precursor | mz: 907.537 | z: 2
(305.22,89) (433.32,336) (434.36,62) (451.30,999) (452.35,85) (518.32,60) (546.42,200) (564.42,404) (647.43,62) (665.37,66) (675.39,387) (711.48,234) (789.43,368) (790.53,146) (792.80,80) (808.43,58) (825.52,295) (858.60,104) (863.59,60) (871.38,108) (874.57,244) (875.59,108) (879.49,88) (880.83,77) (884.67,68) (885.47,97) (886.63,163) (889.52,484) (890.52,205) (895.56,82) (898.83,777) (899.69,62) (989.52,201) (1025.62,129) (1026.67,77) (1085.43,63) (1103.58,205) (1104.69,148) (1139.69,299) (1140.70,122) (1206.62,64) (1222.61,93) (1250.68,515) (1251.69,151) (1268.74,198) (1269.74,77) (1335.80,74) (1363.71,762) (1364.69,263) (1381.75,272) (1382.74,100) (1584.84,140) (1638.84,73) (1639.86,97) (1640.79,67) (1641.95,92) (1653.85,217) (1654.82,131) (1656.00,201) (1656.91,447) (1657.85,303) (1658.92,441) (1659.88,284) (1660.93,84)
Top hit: (+304.21)-QLENLSNFIK(+304.21) (confidence 0.99)
Mods: a TMTpro tag on the N-terminus and a TMTpro tag on K10
Elemental formula: C70[13C]14H138N16[15N]4O23
Bond coverage: 8 of 9
Species: Homo sapiens
Observed mass: 1813.059 Da
Termini: one end was not made by the enzyme
Identified fragments:
- y1, 451.30
- y2, 564.42
- y3, 711.48
- y4, 825.52
- y6, 1025.62
- y7, 1139.69
- y8, 1268.74
- y9, 1381.75
- b3, 675.39
- b4, 789.43
- b6, 989.52
- b7, 1103.58
- b8, 1250.68
- b9, 1363.71
- y4-NH3, 808.43
- y5-NH3, 895.56
- b5-H2O, 884.67
- b5-NH3, 885.47
- a2, 518.32
- a3, 647.43
- a5, 874.57
- a9, 1335.80
- b1 or y1-H2O, 433.32
- b2 or y2-H2O, 546.42
- parent-H2O++, 898.83
- y1 13C, 452.35
- b4 13C, 790.53
- y6 13C, 1026.67
- b7 13C, 1104.69
- y7 13C, 1140.70
- y8 13C, 1269.74
- b9 13C, 1364.69
- y9 13C, 1382.74

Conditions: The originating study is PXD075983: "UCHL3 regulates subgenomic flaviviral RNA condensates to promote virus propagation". This one is from Homo sapiens. Recorded for this sample: strain: HEK293; material: streptavidin pulldown of cell lysate; extract: biotinylated proteins (BASU proximity labelling, streptavidin enrichment); mixed conditions: ZIKV sfRNA-BoxB or control RNA motif, Zika virus or mock infection. The peptides come from proteins digested with trypsin. MS/MS on Q Exactive HF, fragmentation by CID. Expect fragment mass errors of up to 0.5 m/z.